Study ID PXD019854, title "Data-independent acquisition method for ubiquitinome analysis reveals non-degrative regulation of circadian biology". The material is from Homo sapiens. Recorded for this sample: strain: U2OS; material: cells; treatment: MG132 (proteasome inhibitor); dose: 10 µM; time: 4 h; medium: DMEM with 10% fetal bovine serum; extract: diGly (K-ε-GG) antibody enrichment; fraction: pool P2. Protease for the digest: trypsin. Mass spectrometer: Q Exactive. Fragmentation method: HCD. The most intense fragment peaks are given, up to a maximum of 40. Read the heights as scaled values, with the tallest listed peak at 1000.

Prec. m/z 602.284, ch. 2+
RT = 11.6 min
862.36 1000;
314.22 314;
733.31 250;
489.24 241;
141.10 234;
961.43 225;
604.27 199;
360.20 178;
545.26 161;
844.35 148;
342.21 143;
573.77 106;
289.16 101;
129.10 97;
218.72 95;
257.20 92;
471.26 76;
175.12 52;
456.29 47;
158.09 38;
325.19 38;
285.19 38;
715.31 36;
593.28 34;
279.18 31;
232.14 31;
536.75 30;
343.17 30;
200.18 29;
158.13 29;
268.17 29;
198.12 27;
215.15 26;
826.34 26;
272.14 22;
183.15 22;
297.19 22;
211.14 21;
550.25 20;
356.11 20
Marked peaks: 175.12 [y(1)]; 232.14 [y(2)]; 289.16 [y(3)]; 360.20 [y(4)]; 489.24 [y(5)]; 604.27 [y(6)]; 733.31 [y(7)]; 862.36 [y(8)]; 961.43 [y(9)]; 342.21 [b(2)]; 471.26 [b(3)]; 158.09 [y(1)-NH3]; 272.14 [y(3)-NH3]; 343.17 [y(4)-NH3]; 715.31 [y(7)-H2O]; 844.35 [y(8)-H2O]; 325.19 [b(2)-NH3]; 215.15 [a(1)]; 314.22 [a(2)]; 593.28 [prec-H2O 2+]
Call: K[GG]VEEDEAGGR - firm, 99%
Modifications: a diglycine remnant of ubiquitin on K1 | Share of listed intensity explained: 73% | Bonds covered: 9 of 9 | Taxon: Homo sapiens | Measured neutral mass: 1202.553 Da | Residues whose order the peaks leave open: none